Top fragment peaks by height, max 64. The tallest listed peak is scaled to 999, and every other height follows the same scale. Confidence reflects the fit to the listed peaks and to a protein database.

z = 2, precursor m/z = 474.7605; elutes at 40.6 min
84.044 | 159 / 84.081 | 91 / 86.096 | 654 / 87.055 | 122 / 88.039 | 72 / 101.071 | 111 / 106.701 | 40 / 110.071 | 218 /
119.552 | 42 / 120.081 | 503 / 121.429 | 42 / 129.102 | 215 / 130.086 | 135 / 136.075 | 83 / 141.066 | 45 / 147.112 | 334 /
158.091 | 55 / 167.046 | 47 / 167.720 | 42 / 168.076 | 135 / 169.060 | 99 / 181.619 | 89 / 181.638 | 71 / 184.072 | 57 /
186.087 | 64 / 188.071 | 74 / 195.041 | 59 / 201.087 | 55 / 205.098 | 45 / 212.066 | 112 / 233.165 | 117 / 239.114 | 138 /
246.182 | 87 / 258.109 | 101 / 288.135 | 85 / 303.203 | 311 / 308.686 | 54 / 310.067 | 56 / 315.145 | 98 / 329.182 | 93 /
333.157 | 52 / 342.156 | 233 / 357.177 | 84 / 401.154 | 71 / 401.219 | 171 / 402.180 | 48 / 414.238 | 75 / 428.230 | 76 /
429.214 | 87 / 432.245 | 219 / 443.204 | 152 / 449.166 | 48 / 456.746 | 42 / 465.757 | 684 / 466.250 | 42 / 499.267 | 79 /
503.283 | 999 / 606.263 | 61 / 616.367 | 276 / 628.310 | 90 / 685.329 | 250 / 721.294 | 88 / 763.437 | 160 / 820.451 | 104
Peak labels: y1+ +K 147.112 | y2+ +V 246.182 | y3+ +G 303.203 | y4+ +E 432.245 | y5+ +A 503.283 | y6+ +I 616.367 | y6++ 308.686 | y7+ +F 763.437 | y8+ +G 820.451 | b2+ +QG 186.087 | b3+ +F 333.157 | y1-H2O+ 129.102 | y1-NH3+ 130.086 | y4-H2O+ 414.238 | b2-H2O+ 168.076 | b2-NH3+ 169.060 | b3-H2O+ 315.145 | b4-H2O+ 428.230 | b4-NH3+ 429.214 | b5-H2O+ 499.267 | b6-H2O+ 628.310 | b7-H2O+ 685.329 | a1+ 101.071 | a2+ 158.091 | prec-H2O++ 465.757 | prec-NH3++ 466.250 | internal AE 201.087 | internal GF 205.098 | internal AEG 258.109 | internal AEGV 357.177 | immonium E-H2O 84.044 | immonium K-NH3 84.081 | immonium L/I 86.096 | immonium F 120.081
What it could be:
#1 QGFIAEGVK 99%
Monoisotopic mass: 947.5076 Da; Mass error: -1.2 ppm; Intensity explained: 72%; Bond coverage: 8 of 8; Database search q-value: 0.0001; Precursor neutral mass: 947.506 Da; Order not shown by the fragments: none

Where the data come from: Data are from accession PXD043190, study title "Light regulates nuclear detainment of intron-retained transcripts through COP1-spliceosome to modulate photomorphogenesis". Sample from Arabidopsis thaliana. Conditions of this sample: genotype: DCS1 overexpression (YFP tag); treatment: immunoprecipitation bait DCS1 (YFP tag). Digestion: trypsin. Note that the data were acquired on Orbitrap Fusion with HCD fragmentation.